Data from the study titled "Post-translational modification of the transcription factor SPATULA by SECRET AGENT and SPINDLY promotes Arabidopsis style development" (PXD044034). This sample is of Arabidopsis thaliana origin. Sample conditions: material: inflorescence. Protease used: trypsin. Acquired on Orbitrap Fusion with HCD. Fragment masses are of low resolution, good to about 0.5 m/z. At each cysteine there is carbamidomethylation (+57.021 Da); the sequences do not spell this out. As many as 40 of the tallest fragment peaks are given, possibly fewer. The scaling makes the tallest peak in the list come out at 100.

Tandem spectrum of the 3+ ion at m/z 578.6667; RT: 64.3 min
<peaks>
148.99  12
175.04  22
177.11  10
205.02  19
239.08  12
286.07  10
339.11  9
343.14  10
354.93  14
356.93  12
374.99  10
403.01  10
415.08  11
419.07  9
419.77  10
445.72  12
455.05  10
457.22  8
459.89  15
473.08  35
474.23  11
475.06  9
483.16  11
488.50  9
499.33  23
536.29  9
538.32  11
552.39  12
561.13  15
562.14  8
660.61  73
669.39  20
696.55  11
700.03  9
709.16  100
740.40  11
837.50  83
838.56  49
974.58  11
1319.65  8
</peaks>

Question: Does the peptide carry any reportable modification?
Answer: The answer is no.

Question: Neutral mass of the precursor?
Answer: By the relation M = (m/z − 1.00728) × 3, M is 1732.978 Da.

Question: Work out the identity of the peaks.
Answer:
y1 175.04
y4 499.33
y6 669.39
y7 740.40
y8 837.50
y8(2+) 419.07
y9 974.58
y10(2+) 538.32
y12 1319.65
y12(2+) 660.61
y13(2+) 709.16
y13(3+) 473.08
b2 205.02
b4 415.08
y2-17 286.07
y13-18(2+) 700.03
a2 177.11
y8 M+1 838.56

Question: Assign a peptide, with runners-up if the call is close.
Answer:
#1 FGLPPFTHPAGLPVKR	0.99

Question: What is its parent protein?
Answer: Probable UDP-N-acetylglucosamine--peptide N-acetylglucosaminyltransferase SEC (SEC, Q9M8Y0), residues 570 to 585 (not unique: other genes encoding it, 3).